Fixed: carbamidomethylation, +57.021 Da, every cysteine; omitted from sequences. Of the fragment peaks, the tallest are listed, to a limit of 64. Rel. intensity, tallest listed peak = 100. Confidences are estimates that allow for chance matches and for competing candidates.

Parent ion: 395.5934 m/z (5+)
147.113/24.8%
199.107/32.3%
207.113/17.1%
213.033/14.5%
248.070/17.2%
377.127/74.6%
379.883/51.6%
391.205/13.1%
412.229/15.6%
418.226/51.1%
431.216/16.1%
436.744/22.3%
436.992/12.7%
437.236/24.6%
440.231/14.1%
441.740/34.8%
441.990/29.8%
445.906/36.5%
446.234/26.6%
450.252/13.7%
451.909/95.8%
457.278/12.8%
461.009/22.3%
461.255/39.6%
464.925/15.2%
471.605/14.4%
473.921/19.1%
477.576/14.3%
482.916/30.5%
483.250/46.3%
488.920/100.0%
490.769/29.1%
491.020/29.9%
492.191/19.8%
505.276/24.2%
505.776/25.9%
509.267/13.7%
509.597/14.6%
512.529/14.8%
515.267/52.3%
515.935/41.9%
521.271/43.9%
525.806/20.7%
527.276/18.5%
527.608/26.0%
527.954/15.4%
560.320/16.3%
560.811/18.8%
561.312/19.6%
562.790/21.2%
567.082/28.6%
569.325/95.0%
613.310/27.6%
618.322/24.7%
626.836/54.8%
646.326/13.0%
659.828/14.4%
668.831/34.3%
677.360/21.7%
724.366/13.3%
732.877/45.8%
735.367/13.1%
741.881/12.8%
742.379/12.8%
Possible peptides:
1. FSCPETDSHRFGRHLK (99%)
Formula: C85H128N28O25S | Calculated monoisotopic mass: 1972.9326 Da | Mass error: -1.0 ppm | Intensity explained: 40% | Backbone bonds with an ion: 8 of 15 | Species: Homo sapiens | Observed mass: 1972.931 Da | Stretches of unproven order: F1-C3, R10-L15
Fragment annotation:
147.113  y1
457.278  y7++
525.806  y8++
569.325  y9++
379.883  y9+++
626.836  y10++
418.226  y10+++
677.360  y11++
451.909  y11+++
741.881  y12++
527.276  y13+++
492.191  b4
560.320  y9-H2O++
560.811  y9-NH3++
618.322  y10-NH3++
732.877  y12-H2O++
377.127  b3-H2O
207.113  a2
527.608  y13+++ isotope
561.312  y9-NH3++ isotope
742.379  y12++ isotope

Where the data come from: Sampled organism(s): Homo sapiens. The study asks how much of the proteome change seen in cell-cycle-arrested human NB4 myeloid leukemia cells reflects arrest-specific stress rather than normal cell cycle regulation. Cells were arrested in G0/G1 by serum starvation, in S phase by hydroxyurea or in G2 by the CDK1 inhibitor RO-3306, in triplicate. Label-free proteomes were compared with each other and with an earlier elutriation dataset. Sample details: strain: NB4; material: cells; medium: RPMI-1640; method: label-free nanoLC-MS/MS, Q Exactive, Top10 HCD. Proteins were cut into peptides with trypsin. Tandem mass spectra were obtained by HCD.